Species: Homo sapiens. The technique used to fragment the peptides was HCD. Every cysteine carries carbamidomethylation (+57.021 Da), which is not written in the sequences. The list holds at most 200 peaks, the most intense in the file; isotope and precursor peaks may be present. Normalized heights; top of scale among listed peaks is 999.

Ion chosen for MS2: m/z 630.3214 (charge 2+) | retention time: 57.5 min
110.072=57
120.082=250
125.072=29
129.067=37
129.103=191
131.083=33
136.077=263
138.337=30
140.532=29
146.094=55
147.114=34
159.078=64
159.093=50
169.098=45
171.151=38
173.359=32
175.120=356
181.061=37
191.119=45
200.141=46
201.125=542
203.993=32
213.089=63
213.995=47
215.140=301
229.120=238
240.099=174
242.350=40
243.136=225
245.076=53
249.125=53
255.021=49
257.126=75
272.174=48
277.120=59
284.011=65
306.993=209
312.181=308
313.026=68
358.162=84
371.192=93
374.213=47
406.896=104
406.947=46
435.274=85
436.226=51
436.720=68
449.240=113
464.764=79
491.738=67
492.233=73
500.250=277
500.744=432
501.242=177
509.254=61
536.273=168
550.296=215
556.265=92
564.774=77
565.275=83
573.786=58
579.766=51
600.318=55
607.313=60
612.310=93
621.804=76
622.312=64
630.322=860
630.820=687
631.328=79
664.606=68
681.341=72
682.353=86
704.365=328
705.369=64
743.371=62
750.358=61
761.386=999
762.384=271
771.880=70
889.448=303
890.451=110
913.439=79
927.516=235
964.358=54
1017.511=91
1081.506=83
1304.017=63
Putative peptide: LEQQGPASHHR (0.99)
Theoretical neutral mass: 1258.6167 Da
Mass error: +9.2 ppm
Matched intensity: 58%
Bonds covered: 9 of 10
From protein: Gastrin (GAST, P01350)
Precursor neutral mass: 1258.628 Da
Residues the ladder does not order: L1-E2
Peak identities: 175.120 [y1 +R] | 312.181 [y2 +H] | 449.240 [y3 +H] | 536.273 [y4 +S] | 607.313 [y5 +A] | 704.365 [y6 +P] | 761.386 [y7 +G] | 889.448 [y8 +Q] | 1017.511 [y9 +Q] | 509.254 [y9(2+)] | 243.136 [b2 +LE] | 371.192 [b3 +Q] | 743.371 [y7-H2O] | 436.226 [y8-H2O(2+)] | 500.250 [y9-H2O(2+)] | 500.744 [y9-NH3(2+)] | 564.774 [y10-H2O(2+)] | 215.140 [a2] | 621.804 [precursor-NH3(2+)] | 630.322 [precursor(2+)] | 131.083 [int. AS-CO] | 159.078 [int. AS] | 169.098 [int. PA] | 257.126 [int. QQ] | 110.072 [immonium H] | 501.242 [y9-NH3(2+)+i] | 565.275 [y10-H2O(2+)+i] | 630.820 [precursor(2+)+i] | 631.328 [precursor(2+)+2i] | 705.369 [y6+i] | 762.384 [y7+i] | 890.451 [y8+i]